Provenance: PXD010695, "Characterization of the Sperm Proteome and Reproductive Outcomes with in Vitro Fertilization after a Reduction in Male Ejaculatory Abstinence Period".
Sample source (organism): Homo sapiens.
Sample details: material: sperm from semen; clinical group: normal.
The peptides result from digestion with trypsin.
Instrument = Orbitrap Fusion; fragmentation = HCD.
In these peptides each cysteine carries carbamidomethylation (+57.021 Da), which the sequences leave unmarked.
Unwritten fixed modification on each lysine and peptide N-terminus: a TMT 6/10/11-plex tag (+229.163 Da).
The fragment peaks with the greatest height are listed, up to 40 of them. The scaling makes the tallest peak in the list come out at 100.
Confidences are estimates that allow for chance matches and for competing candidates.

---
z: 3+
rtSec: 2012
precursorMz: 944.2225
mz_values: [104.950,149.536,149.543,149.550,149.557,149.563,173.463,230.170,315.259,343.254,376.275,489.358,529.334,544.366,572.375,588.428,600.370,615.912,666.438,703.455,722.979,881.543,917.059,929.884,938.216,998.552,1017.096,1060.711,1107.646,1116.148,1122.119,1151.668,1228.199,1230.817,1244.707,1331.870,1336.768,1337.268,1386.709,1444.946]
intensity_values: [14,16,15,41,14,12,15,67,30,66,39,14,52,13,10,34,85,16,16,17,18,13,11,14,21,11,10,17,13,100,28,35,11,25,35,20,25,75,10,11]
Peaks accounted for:
y1 376.275
y2 489.358
y3 588.428
y4 703.455
y5 1060.711
y7 1230.817
y7(2+) 615.912
y8 1331.870
y8(2+) 666.438
y9 1444.946
y9(2+) 722.979
y12(2+) 881.543
y13(2+) 917.059
y15(2+) 1017.096
y17(2+) 1116.148
y18(2+) 1151.668
y19(2+) 1244.707
b1 343.254
b2 529.334
b3 600.370
b7 998.552
b11 1386.709
b17(2+) 1122.119
b19(2+) 1228.199
a1 315.259
a3 572.375
prec-H2O(3+) 938.216
intact tag 230.170
Interpretation: IWAPTAEASTELTGLKDVIK
Estimated probability: 99%
Alternative assignments: -
Modifications: only the fixed ones | Formula: C121[13C]12H219N26[15N]3O37 | Mass error: -0.1 ppm | Share of listed intensity explained: 75% | Protein match: DDB1- and CUL4-associated factor 8 (DCAF8, Q5TAQ9) | Location: 504-523 | Taxon: Homo sapiens | Neutral mass: 2829.646 Da | Residues the ladder does not order: P4-T5, A6-E7, S9-E11, G14-L15